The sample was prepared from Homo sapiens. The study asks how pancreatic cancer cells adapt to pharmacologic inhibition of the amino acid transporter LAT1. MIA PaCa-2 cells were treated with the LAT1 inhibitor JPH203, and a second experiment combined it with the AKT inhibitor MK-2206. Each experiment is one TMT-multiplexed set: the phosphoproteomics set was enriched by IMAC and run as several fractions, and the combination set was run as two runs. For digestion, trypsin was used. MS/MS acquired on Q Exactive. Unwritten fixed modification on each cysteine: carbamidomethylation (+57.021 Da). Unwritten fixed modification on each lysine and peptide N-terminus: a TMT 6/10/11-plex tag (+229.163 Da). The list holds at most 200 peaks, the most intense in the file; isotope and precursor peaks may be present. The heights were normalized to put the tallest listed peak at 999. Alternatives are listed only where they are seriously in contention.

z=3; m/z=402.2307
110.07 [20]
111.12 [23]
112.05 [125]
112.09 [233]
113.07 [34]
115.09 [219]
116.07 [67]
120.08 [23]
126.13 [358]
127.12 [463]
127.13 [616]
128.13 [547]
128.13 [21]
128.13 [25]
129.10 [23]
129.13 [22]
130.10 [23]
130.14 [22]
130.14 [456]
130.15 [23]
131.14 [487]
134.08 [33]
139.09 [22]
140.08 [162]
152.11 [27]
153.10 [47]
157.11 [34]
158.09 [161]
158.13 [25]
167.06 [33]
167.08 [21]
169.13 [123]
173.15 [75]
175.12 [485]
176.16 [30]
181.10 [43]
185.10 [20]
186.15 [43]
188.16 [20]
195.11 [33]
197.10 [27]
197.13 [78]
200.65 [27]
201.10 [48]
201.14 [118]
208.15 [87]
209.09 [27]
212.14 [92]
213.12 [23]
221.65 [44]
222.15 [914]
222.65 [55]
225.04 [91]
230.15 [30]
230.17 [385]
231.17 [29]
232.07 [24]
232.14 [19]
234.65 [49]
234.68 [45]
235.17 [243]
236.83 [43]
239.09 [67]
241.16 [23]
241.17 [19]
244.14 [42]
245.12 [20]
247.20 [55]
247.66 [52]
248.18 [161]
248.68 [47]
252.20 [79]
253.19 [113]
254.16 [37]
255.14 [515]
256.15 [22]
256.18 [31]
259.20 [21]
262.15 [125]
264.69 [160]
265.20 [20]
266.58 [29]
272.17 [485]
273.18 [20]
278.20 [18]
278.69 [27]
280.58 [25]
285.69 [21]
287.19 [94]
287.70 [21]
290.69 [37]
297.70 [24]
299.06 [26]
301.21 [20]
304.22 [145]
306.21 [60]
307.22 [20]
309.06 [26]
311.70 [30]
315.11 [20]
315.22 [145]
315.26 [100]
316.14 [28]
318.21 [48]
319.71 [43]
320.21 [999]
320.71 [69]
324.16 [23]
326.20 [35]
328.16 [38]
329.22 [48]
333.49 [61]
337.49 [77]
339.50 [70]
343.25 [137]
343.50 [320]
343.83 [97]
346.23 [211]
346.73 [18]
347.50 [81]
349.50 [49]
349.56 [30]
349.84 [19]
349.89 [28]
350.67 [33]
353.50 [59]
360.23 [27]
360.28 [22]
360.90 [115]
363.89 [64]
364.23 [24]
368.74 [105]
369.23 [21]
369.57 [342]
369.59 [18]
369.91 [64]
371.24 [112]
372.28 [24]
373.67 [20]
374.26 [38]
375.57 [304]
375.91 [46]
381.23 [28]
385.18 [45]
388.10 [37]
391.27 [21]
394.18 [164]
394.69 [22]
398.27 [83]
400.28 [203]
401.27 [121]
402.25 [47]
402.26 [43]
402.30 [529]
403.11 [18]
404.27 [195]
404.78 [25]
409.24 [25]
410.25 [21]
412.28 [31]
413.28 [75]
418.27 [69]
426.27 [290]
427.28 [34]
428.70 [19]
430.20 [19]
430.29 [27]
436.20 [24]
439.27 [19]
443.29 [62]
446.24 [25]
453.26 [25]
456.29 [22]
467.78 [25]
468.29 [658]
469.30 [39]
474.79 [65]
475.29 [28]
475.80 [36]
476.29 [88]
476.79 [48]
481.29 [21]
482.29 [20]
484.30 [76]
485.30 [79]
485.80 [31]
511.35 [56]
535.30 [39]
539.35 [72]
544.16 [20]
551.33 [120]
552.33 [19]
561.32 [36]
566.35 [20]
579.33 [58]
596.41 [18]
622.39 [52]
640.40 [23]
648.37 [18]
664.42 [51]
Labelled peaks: imm. R-17 at 112.09, reporter at 126.13, reporter at 127.12, reporter at 127.13, reporter at 128.13, reporter at 128.13, reporter at 128.13, reporter at 129.13, reporter at 130.14, reporter at 130.14, reporter at 130.15, reporter at 131.14, y1-18 at 157.11, y1-17 at 158.09, internal PV-28 at 169.13, y1 at 175.12, internal PV at 197.13, b2^2 at 222.15, b2^2 13C at 222.65, whole tag at 230.17, whole tag 13C at 231.17, y4^2 at 234.65, y2-18 at 254.16, y2-17 at 255.14, y2-17 13C at 256.15, a1 at 259.20, y2 at 272.17, y2 13C at 273.18, b3^2 at 278.69, b1 at 287.19, b4-98^2 at 320.21, b4-98^2 13C at 320.71, b5-98^2 at 368.74, precursor-98^3 at 369.57, precursor-98^3 13C at 369.91, y3 at 371.24, b6-98^2 at 418.27, b2-17 at 426.27, b2 at 443.29, y4 at 468.29, y4 13C at 469.30, b3-17 at 539.35, y5-98 at 551.33, y5-98 13C at 552.33, y6-98 at 664.42
Best candidate: GRIT[Phospho]PVPR (confidence 0.99)
Mass error: +0.9 ppm
Intensity explained: 52%
Backbone bonds with an ion: 7 of 7
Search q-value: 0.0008
Organism: Homo sapiens
Observed mass: 1203.670 Da
Order not fixed by the main ion series: none